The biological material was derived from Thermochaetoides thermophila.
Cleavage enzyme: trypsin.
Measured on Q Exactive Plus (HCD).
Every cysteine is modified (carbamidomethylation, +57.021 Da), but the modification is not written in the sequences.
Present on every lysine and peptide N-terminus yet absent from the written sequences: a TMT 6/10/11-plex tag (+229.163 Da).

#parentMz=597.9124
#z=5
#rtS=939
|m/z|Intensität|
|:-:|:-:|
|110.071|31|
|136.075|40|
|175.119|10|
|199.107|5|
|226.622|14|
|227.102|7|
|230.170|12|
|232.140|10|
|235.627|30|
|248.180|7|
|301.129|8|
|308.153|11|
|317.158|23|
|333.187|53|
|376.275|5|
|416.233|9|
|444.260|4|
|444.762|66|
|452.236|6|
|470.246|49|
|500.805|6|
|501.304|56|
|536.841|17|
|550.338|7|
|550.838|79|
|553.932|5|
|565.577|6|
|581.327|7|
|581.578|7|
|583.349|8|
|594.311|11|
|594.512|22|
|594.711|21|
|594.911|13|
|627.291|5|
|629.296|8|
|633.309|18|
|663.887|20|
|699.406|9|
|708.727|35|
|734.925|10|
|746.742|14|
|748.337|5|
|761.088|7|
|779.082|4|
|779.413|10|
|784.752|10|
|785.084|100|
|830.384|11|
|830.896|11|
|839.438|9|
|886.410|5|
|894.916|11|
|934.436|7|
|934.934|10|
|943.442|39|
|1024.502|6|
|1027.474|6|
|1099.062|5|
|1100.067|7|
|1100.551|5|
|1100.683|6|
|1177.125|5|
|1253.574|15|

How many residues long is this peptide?
Length: 23 residues.

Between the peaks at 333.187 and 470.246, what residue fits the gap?
Gap 137.059: histidine (H), residue mass 137.059.

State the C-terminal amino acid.
Arginine, symbol R.

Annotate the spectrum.
y1 = 175.119; y2 = 232.140; y3 = 333.187; y4 = 470.246; y4²⁺ = 235.627; y5 = 633.309; y5²⁺ = 317.158; y6 = 748.337; y15³⁺ = 553.932; y16²⁺ = 894.916; y17²⁺ = 943.442; y17³⁺ = 629.296; b2 = 416.233; b4²⁺ = 444.762; b5²⁺ = 501.304; b6²⁺ = 550.838; b8²⁺ = 663.887; b9²⁺ = 699.406; b10²⁺ = 734.925; b16³⁺ = 708.727; b17³⁺ = 746.742; b18²⁺ = 1177.125; b18³⁺ = 785.084; b19³⁺ = 839.438; y4-H2O = 452.236; y4-H2O²⁺ = 226.622; y5-H2O²⁺ = 308.153; y16-NH3²⁺ = 886.410; y17-H2O²⁺ = 934.436; y17-NH3²⁺ = 934.934; precursor-H2O⁵⁺ = 594.311; precursor-NH3⁵⁺ = 594.512; internal PE-CO = 199.107; internal PE = 227.102; internal YH = 301.129; immonium H = 110.071; immonium Y = 136.075; cleaved tag = 230.170; precursor-NH3⁵⁺+i = 594.711; precursor-NH3⁵⁺+2i = 594.911

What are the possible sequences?
ADKDLVPEAAIRPSSDNDYHTGR
Match probability: 0.99

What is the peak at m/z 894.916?
At m/z 894.916: y16²⁺, corresponding to the last 16 residues (EAAIRPSSDNDYHTGR), charge 2+.